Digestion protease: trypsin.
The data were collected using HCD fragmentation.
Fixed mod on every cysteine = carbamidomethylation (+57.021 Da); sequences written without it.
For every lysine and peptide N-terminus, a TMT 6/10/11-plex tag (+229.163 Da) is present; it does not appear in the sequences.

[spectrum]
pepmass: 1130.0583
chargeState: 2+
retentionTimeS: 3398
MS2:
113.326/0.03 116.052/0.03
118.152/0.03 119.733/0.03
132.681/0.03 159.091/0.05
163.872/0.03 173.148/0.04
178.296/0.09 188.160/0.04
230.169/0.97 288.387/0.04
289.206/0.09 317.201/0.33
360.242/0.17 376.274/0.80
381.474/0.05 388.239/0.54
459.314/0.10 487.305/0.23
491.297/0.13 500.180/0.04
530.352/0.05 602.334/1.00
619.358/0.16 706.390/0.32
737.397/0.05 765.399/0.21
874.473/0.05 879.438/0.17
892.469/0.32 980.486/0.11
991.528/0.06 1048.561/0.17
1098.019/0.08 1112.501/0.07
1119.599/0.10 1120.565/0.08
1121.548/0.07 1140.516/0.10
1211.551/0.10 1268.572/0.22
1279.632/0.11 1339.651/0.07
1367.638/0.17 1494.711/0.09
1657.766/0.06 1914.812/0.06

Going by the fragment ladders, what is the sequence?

In neutral form, the 2+ precursor at m/z 1130.0583 has a mass of 2258.102 Da.

From a start of water plus a proton (19.018), the y ions read from the C-terminal end:
y1 376.274: +357.256 = K(+229.16)
y2 491.297: +115.023 = D
y3 619.358: +128.061 = Q
y4 706.390: +87.032 = S
y5 892.469: +186.079 = W
y6 991.528: +99.059 = V
y7 1048.561: +57.033 = G
y8 1119.599: +71.038 = A
y9 1279.632: +160.033 = C(+57.02)
y11 1494.711: +215.079 = a gap consistent with N + T, or Q + S
y12 1657.766: +163.055 = Y
Last y ion to whole peptide (MH+): 601.34 = an open gap

The b-ion series, read from the N-terminus, with a start of 1.007 (one proton):
b1 317.201: +316.194 = S with the terminal +229.16
b2 388.239: +71.038 = A
b3 487.305: +99.066 = V
b4 602.334: +115.029 = D
b5 765.399: +163.065 = Y
b6 879.438: +114.039 = N
b7 980.486: +101.048 = T
b8 1140.516: +160.030 = C(+57.02)
b9 1211.551: +71.035 = A
b10 1268.572: +57.021 = G
b11 1367.638: +99.066 = V

Sequence matched: SAVDYNTCAGVWSQDK (theoretical mass 2258.104 Da).

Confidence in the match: 99%
Interpreted peaks:
| m/z | ion |
|---|---|
| 376.274 | y(1) |
| 491.297 | y(2) |
| 619.358 | y(3) |
| 706.390 | y(4) |
| 892.469 | y(5) |
| 991.528 | y(6) |
| 1048.561 | y(7) |
| 1119.599 | y(8) |
| 1279.632 | y(9) |
| 1494.711 | y(11) |
| 1657.766 | y(12) |
| 317.201 | b(1) |
| 388.239 | b(2) |
| 487.305 | b(3) |
| 602.334 | b(4) |
| 765.399 | b(5) |
| 879.438 | b(6) |
| 980.486 | b(7) |
| 1140.516 | b(8) |
| 1211.551 | b(9) |
| 1268.572 | b(10) |
| 1367.638 | b(11) |
| 289.206 | a(1) |
| 360.242 | a(2) |
| 459.314 | a(3) |
| 737.397 | a(5) |
| 1339.651 | a(11) |
| 1121.548 | precursor-NH3++ |
| 159.091 | W immonium |
| 230.169 | whole tag |